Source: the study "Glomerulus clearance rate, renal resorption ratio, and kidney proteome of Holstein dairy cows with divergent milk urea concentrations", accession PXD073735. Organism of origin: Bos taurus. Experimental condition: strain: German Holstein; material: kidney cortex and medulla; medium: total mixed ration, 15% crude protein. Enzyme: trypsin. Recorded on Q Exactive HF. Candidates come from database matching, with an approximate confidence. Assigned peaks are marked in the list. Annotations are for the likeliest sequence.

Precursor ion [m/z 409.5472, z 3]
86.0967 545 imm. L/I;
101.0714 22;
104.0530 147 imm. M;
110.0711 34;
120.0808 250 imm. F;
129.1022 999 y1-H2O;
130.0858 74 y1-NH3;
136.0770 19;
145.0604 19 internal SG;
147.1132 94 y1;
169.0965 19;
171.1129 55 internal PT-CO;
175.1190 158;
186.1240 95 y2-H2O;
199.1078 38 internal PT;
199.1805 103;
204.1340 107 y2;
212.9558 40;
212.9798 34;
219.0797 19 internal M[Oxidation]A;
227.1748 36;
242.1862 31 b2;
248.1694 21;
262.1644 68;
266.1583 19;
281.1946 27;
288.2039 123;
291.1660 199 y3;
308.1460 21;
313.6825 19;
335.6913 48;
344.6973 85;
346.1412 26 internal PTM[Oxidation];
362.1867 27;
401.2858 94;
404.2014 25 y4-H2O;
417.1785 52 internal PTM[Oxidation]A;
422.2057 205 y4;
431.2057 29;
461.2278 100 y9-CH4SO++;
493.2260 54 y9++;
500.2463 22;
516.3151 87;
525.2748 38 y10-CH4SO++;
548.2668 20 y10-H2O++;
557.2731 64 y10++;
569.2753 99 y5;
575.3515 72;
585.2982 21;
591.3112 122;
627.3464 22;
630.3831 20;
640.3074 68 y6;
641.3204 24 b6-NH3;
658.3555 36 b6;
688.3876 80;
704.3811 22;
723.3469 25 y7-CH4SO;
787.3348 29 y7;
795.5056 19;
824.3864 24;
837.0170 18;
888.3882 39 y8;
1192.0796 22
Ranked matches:
#1 LKPTM[Oxidation]AFMSGK: high, 99%
Chemical formula: C54H91N13O15S2 | Calculated mass: 1225.6199 Da | Mass error: -0.1 ppm | Bonds covered: 10 of 10